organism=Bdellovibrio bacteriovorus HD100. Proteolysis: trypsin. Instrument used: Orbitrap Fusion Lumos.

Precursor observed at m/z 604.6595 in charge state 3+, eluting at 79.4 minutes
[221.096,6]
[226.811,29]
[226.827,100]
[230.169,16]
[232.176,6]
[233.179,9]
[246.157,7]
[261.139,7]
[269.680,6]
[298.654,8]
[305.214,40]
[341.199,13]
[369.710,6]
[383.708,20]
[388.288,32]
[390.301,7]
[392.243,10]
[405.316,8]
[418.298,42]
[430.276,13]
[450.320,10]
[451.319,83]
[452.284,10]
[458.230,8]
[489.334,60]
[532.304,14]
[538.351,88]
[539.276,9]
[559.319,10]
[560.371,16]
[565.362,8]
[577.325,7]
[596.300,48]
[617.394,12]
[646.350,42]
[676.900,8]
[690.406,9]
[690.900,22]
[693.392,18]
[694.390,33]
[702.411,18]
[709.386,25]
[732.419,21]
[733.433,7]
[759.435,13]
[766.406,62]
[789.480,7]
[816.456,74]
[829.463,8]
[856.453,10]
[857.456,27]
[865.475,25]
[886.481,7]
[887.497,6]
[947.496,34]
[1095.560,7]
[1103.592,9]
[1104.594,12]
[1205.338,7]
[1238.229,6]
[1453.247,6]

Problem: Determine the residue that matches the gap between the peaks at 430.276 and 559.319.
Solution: Subtraction gives 129.043, which matches the residue mass of glutamate (E) (129.043).

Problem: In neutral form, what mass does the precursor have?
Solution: The expression (m/z − 1.00728) × 3 evaluates to 1810.957 Da.

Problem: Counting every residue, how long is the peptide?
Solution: 15 residues.

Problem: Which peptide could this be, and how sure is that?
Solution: (tmtpro)-SM(ox)GLGVMGISEALAR
Conf.: confident

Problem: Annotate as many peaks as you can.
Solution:
246.157 → y2
430.276 → y4
559.319 → y5
646.350 → y6
759.435 → y7
816.456 → y8
947.496 → y9
1103.592 → y11
392.243 → b1
539.276 → b2
596.300 → b3
709.386 → b4
766.406 → b5
865.475 → b6
532.304 → b3-CH4SO
702.411 → b5-CH4SO
305.214 → cleaved tag
1104.594 → y11 13C

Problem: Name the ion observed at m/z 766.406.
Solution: The ion observed at m/z 766.406 is b5. It represents the first 5 residues (SMGLG), charge 1+.